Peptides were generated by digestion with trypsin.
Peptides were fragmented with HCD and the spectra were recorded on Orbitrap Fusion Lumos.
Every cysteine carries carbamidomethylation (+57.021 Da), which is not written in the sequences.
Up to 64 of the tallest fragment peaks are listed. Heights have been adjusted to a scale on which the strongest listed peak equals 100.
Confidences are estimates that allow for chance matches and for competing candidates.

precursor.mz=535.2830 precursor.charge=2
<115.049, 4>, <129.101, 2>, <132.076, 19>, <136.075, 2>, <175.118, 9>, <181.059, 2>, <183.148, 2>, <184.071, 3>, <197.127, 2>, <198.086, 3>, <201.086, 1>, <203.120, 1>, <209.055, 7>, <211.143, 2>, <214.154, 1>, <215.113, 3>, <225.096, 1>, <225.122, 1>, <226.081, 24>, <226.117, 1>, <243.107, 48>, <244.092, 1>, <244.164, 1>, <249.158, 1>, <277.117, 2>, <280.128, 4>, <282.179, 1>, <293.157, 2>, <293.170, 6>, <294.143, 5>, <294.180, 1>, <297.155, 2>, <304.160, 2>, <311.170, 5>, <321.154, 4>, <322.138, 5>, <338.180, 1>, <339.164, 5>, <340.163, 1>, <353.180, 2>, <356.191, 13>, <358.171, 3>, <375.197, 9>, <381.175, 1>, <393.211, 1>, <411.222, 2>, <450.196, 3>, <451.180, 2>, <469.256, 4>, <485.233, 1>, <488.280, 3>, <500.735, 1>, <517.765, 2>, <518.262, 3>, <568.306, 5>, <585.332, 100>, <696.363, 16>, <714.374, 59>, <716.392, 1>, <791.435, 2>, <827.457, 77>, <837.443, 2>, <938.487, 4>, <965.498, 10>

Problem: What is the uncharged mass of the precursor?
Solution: The calculation (m/z − 1.00728) × 2 returns 1068.551 Da.

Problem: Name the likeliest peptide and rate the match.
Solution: NQIQ[+0.9840]PIAER
Probability: 99%
Other possibilities: -

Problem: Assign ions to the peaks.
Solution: 175.118 = y1, 304.160 = y2, 375.197 = y3, 488.280 = y4, 585.332 = y5, 293.170 = y5++, 714.374 = y6, 827.457 = y7, 243.107 = b2, 356.191 = b3, 485.233 = b4, 358.171 = y3-NH3, 568.306 = y5-NH3, 696.363 = y6-H2O, 938.487 = y8-NH3, 469.256 = y8-H2O++, 225.096 = b2-H2O, 226.081 = b2-NH3, 338.180 = b3-H2O, 339.164 = b3-NH3, 215.113 = a2, 183.148 = internal-PI-CO, 201.086 = internal-AE, 211.143 = internal-PI, 282.179 = internal-PIA, 411.222 = internal-Q[+0.9840]PIA

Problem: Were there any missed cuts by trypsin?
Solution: The peptide contains none.

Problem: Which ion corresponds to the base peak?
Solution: At m/z 585.332 the ion is y5, which denotes the last 5 residues (PIAER), charge 1+.

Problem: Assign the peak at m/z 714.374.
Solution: That peak, m/z 714.374, is y6: the last 6 residues (QPIAER), charge 1+.

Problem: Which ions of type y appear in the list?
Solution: y1, y2, y3, y4, y5, y6 and y7.